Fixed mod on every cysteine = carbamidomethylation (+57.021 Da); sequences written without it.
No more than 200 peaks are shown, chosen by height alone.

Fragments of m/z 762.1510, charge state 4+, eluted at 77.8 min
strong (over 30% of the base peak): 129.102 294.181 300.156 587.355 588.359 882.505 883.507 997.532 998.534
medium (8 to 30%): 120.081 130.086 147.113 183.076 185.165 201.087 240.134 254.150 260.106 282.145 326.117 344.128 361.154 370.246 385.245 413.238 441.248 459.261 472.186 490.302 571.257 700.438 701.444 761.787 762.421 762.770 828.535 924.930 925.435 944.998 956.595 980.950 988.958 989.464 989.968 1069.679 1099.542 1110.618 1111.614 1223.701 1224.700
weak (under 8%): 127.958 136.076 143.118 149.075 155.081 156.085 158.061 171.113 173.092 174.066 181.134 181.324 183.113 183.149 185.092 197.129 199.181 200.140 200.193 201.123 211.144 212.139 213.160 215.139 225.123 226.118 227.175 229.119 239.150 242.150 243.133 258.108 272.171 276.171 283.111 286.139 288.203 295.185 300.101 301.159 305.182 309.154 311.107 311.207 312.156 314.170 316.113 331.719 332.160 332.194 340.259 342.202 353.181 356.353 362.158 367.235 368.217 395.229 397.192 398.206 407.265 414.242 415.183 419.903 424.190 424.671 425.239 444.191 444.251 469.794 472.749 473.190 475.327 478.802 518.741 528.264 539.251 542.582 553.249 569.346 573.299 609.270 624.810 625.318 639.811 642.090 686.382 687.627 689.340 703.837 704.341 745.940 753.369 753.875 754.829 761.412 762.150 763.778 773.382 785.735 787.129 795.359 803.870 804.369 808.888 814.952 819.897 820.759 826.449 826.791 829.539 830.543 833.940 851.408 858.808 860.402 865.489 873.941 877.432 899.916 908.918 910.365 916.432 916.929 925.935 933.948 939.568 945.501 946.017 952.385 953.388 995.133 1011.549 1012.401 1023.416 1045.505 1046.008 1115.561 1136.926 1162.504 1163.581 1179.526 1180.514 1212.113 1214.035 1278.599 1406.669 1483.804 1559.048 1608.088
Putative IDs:
#1 [Gln->pyro-Glu]-QTMQVDEHARPQTTLEQLQKLPPVFK: near certain, 99%
Elemental formula: C135H217N37O41S
Precursor error: -0.1 ppm
Matched intensity: 41%
Taxon: Homo sapiens
Peak assignments: 147.113 y1, 294.181 y2, 197.129 y3²⁺, 490.302 y4, 587.355 y5, 700.438 y6, 828.535 y7, 956.595 y8, 478.802 y8²⁺, 1069.679 y9, 858.808 y22³⁺, 344.128 b3, 472.186 b4, 571.257 b5, 952.385 b8, 1023.416 b9, 1179.526 b10, 803.870 b14²⁺, 860.402 b15²⁺, 924.930 b16²⁺, 988.958 b17²⁺, 1045.505 b18²⁺, 129.102 y1-H2O, 130.086 y1-NH3, 276.171 y2-H2O, 939.568 y8-NH3, 326.117 b3-H2O, 553.249 b5-H2O, 1162.504 b10-NH3, 795.359 b14-NH3²⁺, 851.408 b15-H2O²⁺, 185.092 a2, 444.191 a4, 762.150 p⁴⁺, 361.154 internal TMQ, 370.246 internal LQK, 407.265 internal LPPV, 441.248 internal PPVF, 120.081 imm F, 295.185 y2 isotope, 362.158 internal TMQ isotope, 473.190 b4 isotope, 588.359 y5 isotope, 701.444 y6 isotope, 804.369 b14²⁺ isotope, 829.539 y7 isotope, 830.543 y7 2nd isotope, 925.435 b16²⁺ isotope, 925.935 b16²⁺ 2nd isotope, 953.388 b8 isotope, 989.464 b17²⁺ isotope, 989.968 b17²⁺ 2nd isotope, 1046.008 b18²⁺ isotope

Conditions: The material is from Homo sapiens. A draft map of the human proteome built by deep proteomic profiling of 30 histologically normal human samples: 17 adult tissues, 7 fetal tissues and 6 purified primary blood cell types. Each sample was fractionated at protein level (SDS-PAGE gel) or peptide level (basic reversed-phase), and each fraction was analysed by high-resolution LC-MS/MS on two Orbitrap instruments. Recorded for this sample: clinical group: histologically normal; time: fetal; material: liver; extract: basic reversed-phase peptide fractionation; method: basic reversed-phase fractionation, LTQ Orbitrap Elite; fraction: 01. Protein cleavage by trypsin. The data were collected using HCD fragmentation.